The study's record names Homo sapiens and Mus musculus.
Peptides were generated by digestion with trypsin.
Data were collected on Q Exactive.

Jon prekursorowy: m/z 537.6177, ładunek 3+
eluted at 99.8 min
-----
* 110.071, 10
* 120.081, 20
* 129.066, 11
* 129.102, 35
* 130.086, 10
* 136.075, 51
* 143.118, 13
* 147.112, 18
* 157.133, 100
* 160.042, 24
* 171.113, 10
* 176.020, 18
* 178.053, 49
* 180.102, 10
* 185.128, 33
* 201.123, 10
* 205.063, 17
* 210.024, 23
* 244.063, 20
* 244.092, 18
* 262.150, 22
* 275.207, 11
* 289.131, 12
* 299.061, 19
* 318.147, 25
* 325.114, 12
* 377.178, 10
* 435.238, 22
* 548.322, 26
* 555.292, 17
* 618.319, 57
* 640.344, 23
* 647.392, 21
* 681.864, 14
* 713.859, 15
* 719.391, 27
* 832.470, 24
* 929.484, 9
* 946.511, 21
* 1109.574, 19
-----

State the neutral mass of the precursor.
1609.831 Da, the result of (m/z minus 1.00728) times 3.

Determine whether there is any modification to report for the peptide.
Yes, this peptide has oxidation on M3 and carbamidomethylation on C12.

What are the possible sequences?
1. ALM(+15.99)GLYNGQVLC(+57.02)KK, 0.99

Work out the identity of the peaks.
129.102 y1-H2O, 130.086 y1-NH3, 136.075 Imm-Y, 143.118 internal-GL-CO, 147.112 y1, 157.133 a2, 171.113 internal-GL, 185.128 b2, 205.063 internal-M(+15.99)G, 275.207 y2, 289.131 internal-C(+57.02)K, 318.147 internal-LM(+15.99)G, 435.238 y3, 548.322 y4, 555.292 y9²⁺, 640.344 y11²⁺, 647.392 y5, 681.864 y12-CH4SO²⁺, 713.859 y12²⁺, 832.470 y7, 929.484 y8-NH3, 946.511 y8, 1109.574 y9

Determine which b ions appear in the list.
b2.

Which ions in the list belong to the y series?
y1, y2, y3, y4, y5, y7, y8, y9, y11 and y12.

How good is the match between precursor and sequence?
Calculated m/z: 537.6179; error: -0.5 ppm.

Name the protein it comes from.
Trifunctional enzyme subunit alpha, mitochondrial (Hadha, Q8BMS1, Mus musculus), residues 338 to 351.